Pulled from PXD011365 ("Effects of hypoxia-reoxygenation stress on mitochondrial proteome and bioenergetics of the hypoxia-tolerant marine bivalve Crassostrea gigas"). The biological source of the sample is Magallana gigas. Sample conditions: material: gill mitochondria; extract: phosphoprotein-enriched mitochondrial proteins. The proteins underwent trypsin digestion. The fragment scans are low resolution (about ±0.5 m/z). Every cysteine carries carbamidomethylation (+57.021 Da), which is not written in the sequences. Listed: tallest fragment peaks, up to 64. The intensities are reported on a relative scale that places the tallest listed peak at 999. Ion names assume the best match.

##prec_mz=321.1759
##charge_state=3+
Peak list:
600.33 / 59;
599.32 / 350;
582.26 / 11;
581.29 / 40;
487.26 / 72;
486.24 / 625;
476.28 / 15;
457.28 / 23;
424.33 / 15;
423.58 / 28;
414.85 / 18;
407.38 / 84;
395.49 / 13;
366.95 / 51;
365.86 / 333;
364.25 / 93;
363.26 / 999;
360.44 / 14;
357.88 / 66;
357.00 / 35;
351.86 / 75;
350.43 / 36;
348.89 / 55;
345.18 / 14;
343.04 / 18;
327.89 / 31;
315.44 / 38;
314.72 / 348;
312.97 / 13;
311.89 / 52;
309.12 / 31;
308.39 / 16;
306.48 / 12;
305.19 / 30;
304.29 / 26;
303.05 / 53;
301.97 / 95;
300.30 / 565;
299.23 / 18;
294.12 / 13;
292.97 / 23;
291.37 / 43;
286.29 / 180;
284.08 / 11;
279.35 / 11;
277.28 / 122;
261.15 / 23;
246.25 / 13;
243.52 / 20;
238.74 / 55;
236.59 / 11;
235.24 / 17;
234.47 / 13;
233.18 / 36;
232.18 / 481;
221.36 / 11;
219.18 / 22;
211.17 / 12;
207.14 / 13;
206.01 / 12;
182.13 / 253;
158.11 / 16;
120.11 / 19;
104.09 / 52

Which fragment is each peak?
mz,ion
232.18,y2 +GR
363.26,y3 +M
182.13,y3++
238.74,y4++ +L
486.24,b4
599.32,b5 +L
300.30,b5++
365.86,b6++ +M
104.09,Imm-M
364.25,y3 isotope
487.26,b4 isotope
600.33,b5 isotope

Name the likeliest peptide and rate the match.
KLDELMGR
P(correct): 95%
Other candidates: none found

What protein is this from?
Protein ERGIC-53 (CGI_10020769, K1Q3U3), residues 339 to 346 (other genes whose proteins hold it: 1).